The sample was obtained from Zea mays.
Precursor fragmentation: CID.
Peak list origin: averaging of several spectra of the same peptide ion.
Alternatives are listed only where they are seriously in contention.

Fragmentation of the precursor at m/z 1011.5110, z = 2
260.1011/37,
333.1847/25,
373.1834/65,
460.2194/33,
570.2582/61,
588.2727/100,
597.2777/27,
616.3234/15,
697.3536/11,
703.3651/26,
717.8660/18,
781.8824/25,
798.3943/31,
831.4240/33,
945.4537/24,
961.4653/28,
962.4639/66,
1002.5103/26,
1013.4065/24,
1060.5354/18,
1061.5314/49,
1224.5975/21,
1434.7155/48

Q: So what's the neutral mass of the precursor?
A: Applying (m/z − 1.00728) × 2 yields 2021.007 Da.

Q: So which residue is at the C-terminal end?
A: The residue is arginine (R).

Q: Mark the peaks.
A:
- y3, 333.1847
- y6, 703.3651
- y8, 831.4240
- y9, 962.4639
- y10, 1061.5314
- y11, 1224.5975
- y13, 1434.7155
- y13(2+), 717.8660
- y14(2+), 781.8824
- b2, 260.1011
- b3, 373.1834
- b4, 460.2194
- b5, 588.2727
- b7, 798.3943
- b8, 961.4653
- b9, 1060.5354
- y9-NH3, 945.4537
- b5-H2O, 570.2582
- prec-H2O(2+), 1002.5103

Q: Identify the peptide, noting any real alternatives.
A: C(cam)VLSQPLYVMAGQEITGR
Confidence in the match: confident

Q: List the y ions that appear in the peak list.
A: y3, y6, y8, y9, y10, y11, y13 and y14.